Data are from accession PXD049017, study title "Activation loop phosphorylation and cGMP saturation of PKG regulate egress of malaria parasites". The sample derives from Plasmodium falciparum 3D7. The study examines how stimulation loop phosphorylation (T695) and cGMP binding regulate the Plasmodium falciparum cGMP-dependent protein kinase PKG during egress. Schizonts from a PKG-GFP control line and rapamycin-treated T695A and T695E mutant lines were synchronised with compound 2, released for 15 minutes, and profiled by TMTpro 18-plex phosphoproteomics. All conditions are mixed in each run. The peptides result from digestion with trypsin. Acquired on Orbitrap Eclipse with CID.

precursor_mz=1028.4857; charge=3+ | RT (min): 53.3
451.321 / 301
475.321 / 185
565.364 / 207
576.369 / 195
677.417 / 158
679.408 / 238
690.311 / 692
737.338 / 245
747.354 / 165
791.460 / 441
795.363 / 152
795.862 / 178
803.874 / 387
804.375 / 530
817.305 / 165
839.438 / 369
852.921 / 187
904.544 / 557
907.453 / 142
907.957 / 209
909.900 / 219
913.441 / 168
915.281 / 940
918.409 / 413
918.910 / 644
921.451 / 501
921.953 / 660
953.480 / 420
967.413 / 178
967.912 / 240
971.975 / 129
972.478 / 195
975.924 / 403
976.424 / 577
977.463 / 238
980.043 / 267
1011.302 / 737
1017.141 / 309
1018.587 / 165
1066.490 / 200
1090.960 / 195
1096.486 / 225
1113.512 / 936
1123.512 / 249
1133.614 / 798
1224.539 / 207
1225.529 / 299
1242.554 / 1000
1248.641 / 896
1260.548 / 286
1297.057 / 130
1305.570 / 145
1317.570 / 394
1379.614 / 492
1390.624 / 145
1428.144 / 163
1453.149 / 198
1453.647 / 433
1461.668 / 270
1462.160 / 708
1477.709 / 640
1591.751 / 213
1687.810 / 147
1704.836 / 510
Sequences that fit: {"[TMTpro]-GLTTNINDDNDNLHEC[Carbamidomethyl]NC[Carbamidomethyl]NNK[TMTpro]": 0.99}
Mods: a TMTpro tag on the N-terminus, carbamidomethylation on C16, carbamidomethylation on C18 and a TMTpro tag on K21
Elemental formula: C111[13C]14H201N35[15N]4O47S2
Share of listed intensity explained: 68%
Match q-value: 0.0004
Species: Plasmodium falciparum
Residues the ladder does not order: G1-L2, N10-D11
What each peak is: {"y1+": 451.321, "b2+": 475.321, "y2+": 565.364, "b3+": 576.369, "b4+": 677.417, "y3+": 679.408, "y8++": 690.311, "b5+": 791.460, "y10-NH3++": 795.363, "y10-NH3++ iso1": 795.862, "y10++": 803.874, "y10++ iso1": 804.375, "y4+": 839.438, "b6+": 904.544, "y12-NH3++": 909.900, "y12++": 918.409, "y12++ iso1": 918.910, "b14++": 921.451, "b14++ iso1": 921.953, "y5+": 953.480, "y13-NH3++": 967.413, "y13-NH3++ iso1": 967.912, "y13++": 975.924, "y13++ iso1": 976.424, "b15-NH3++": 977.463, "b7+": 1018.587, "y6-NH3+": 1096.486, "y6+": 1113.512, "b8+": 1133.614, "y7-H2O+": 1224.539, "y7-NH3+": 1225.529, "y7+": 1242.554, "b9+": 1248.641, "y8+": 1379.614, "b11+": 1477.709, "b12+": 1591.751, "b13-NH3+": 1687.810, "b13+": 1704.836}